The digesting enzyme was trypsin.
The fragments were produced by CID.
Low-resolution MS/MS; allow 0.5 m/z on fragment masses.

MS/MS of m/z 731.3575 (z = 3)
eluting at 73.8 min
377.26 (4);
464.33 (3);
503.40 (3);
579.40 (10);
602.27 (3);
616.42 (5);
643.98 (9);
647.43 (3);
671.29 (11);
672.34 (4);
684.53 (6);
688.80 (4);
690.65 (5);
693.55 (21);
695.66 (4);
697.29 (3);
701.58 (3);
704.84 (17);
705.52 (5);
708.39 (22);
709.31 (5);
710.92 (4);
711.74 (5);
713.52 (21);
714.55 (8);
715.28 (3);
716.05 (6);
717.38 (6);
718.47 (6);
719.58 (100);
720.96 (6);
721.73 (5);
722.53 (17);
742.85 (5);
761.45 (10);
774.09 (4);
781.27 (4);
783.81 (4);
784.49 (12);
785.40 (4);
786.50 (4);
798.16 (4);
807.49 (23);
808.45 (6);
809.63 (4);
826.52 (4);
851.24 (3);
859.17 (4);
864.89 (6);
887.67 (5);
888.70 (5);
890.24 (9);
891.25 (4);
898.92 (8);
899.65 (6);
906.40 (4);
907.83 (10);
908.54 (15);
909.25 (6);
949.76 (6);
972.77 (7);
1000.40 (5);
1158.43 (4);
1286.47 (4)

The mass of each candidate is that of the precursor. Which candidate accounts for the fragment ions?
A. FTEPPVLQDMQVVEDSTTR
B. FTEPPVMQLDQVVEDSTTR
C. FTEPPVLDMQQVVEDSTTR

C

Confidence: confident
Fragment assignments: 807.49 = y7, 708.39 = y6, 693.55 = b12 2+, 704.84 = y12 2+, 784.49 = b7, 671.29 = b6, 761.45 = y13 2+, 579.40 = y5, 643.98 = b11 2+, 808.45 = y7 iso1, 709.31 = y6 iso1, 672.34 = b6 iso1, 785.40 = b7 iso1, 377.26 = y3, 647.43 = y11 2+, 464.33 = y4